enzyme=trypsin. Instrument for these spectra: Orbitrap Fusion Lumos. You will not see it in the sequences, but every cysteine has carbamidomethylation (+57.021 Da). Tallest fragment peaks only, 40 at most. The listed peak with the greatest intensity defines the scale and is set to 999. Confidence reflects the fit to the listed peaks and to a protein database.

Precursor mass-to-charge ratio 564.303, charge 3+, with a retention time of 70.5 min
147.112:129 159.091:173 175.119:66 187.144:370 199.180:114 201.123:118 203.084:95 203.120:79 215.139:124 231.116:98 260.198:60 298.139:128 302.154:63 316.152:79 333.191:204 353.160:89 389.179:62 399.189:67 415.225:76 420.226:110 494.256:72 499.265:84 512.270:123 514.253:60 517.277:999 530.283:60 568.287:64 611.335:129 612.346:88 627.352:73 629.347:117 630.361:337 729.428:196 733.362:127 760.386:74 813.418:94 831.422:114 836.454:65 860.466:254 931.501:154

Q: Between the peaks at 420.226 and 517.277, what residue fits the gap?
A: For a gap of 97.051, the match is proline (P), with residue mass 97.053.

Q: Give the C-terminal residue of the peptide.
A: Lysine (K)

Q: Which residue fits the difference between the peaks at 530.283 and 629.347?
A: The residue mass of valine (V) is 99.068, which matches the gap of 99.064.

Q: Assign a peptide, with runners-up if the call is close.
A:
- TLDSLVMAMVIPSWK, high

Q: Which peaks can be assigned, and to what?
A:
- y(1), 147.112
- immonium W, 159.091
- a(2), 187.144
- internal SL, 201.123
- internal MA, 203.084
- internal VM-CO, 203.120
- b(2), 215.139
- internal VM, 231.116
- internal LDS-H2O, 298.139
- internal VMA, 302.154
- internal LDS, 316.152
- y(2), 333.191
- b(4)-H2O, 399.189
- y(3), 420.226
- y(4)-H2O, 499.265
- b(5)-H2O, 512.270
- y(4), 517.277
- b(5), 530.283
- b(6)-H2O, 611.335
- y(5)-H2O, 612.346
- b(6), 629.347
- y(5), 630.361
- y(6), 729.428
- b(7), 760.386
- b(8)-H2O, 813.418
- b(8), 831.422
- y(7), 860.466
- y(8), 931.501

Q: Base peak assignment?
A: The signal at m/z 517.277 is annotated y(4): the last 4 residues (PSWK), charge 1+.

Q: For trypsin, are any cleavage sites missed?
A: None present.

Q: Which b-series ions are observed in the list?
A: b2, b5, b6, b7 and b8.

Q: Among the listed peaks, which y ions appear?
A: y1, y2, y3, y4, y5, y6, y7 and y8.